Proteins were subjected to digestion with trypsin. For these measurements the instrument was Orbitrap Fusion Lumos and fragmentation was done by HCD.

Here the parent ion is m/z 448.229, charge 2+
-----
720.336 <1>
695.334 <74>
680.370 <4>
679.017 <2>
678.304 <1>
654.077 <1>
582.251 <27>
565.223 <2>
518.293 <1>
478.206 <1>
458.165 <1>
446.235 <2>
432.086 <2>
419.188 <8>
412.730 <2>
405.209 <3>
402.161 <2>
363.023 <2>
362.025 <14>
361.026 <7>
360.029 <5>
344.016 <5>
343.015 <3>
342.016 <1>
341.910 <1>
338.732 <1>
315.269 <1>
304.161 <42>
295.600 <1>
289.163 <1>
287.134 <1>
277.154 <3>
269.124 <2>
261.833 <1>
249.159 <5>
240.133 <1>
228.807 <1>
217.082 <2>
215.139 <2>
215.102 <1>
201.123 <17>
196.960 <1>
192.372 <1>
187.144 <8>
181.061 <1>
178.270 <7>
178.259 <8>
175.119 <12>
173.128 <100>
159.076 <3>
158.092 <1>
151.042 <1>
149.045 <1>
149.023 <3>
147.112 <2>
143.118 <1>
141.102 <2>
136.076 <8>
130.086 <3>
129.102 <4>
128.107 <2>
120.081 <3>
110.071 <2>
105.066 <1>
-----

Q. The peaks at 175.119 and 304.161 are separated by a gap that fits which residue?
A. Difference 129.042, in line with glutamate (E) (residue mass 129.043).

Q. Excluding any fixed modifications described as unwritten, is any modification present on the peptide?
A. None to report.

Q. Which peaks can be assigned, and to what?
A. 136.076 Y immonium, 158.092 y_1-NH3, 173.128 a_2, 175.119 y_1, 201.123 b_2, 249.159 int(LY-CO), 277.154 int(LY), 287.134 y_2-NH3, 304.161 y_2, 402.161 y_3-NH3, 419.188 y_3, 565.223 y_4-NH3, 582.251 y_4, 678.304 y_5-NH3, 695.334 y_5

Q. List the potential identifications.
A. SILYDER
Conf.: 99%